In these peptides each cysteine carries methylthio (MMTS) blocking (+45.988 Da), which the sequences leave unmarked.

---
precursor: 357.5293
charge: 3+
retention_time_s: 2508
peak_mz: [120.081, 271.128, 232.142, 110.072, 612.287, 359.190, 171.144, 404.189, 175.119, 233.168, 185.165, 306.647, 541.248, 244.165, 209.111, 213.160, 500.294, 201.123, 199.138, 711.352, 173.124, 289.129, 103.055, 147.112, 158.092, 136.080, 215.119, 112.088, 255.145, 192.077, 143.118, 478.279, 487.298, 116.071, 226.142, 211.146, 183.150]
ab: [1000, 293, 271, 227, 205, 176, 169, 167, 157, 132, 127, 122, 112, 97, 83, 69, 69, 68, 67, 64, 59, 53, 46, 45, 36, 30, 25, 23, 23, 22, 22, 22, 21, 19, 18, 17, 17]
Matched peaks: {"175.119": "y1 +R", "232.142": "y2 +G", "404.189": "y4 +GD", "541.248": "y5 +H", "271.128": "y5^2", "612.287": "y6 +A", "306.647": "y6^2", "711.352": "y7 +V", "158.092": "y1-NH3", "233.168": "a2", "185.165": "int. LV-CO", "213.160": "int. LV", "110.072": "imm. H", "112.088": "imm. R-NH3", "120.081": "imm. F"}
Top candidate: FLVVAHGDGR - 0.99
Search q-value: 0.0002
Species: Gallus gallus
Measured neutral mass: 1069.566 Da
Residues whose order the peaks leave open: F1-V3, G7-D8

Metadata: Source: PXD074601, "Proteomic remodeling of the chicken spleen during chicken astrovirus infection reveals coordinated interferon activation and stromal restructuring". Sample species: Gallus gallus. Cleavage enzyme: trypsin. For these measurements the instrument was Q Exactive.